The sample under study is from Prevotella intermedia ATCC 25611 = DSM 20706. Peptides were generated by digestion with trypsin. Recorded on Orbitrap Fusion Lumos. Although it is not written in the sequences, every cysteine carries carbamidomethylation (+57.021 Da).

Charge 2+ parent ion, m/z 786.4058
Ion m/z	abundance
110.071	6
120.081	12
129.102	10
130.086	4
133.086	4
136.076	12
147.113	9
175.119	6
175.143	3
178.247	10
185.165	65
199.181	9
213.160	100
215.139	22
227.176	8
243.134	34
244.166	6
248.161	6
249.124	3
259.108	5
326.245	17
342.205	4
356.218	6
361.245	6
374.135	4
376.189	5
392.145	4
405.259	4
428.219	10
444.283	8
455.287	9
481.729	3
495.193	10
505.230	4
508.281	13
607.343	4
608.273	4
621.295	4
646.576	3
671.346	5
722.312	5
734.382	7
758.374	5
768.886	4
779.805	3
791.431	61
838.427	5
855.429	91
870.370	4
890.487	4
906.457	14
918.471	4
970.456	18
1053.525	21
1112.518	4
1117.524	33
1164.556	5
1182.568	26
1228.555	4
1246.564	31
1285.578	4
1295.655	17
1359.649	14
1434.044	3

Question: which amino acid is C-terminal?
It is lysine (K).

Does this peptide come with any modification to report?
Yes, specifically oxidation on M10.

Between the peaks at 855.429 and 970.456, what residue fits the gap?
Here the gap is 115.027, a match for aspartate (D) with its residue mass of 115.027.

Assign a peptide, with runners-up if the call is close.
#1 VLIEFDPSYM[Oxidation]LTK (0.99)

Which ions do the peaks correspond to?
F immonium at 120.081, y1-H2O at 129.102, y1-NH3 at 130.086, Y immonium at 136.076, y1 at 147.113, a2 at 185.165, internal LI-CO at 199.181, b2 at 213.160, internal LT at 215.139, internal LI at 227.176, internal IE at 243.134, y2 at 248.161, b3 at 326.245, internal LIE at 356.218, y3 at 361.245, internal EFD-H2O at 374.135, internal EFD at 392.145, y7²⁺ at 428.219, y4-CH4SO at 444.283, b4 at 455.287, internal PSYM[Oxidation] at 495.193, internal IEFD at 505.230, y4 at 508.281, y5-CH4SO at 607.343, internal PSYM[Oxidation]L at 608.273, y5 at 671.346, y6 at 758.374, y7-CH4SO at 791.431, y7 at 855.429, y8-CH4SO at 906.457, y8 at 970.456, y9-CH4SO at 1053.525, y9 at 1117.524, y10-CH4SO at 1182.568, y10-H2O at 1228.555, y10 at 1246.564, y11-CH4SO at 1295.655, y11 at 1359.649

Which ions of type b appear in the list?
b2, b3 and b4.

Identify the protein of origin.
2,6-beta-D-fructofuranosidase (CTM53_03705, A0AAJ3RS84), residues 662 to 674 (other genes whose proteins hold it: 13).

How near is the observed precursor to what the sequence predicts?
Theoretical m/z = 786.4049, thus error = +1.1 ppm.

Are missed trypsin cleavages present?
It has none.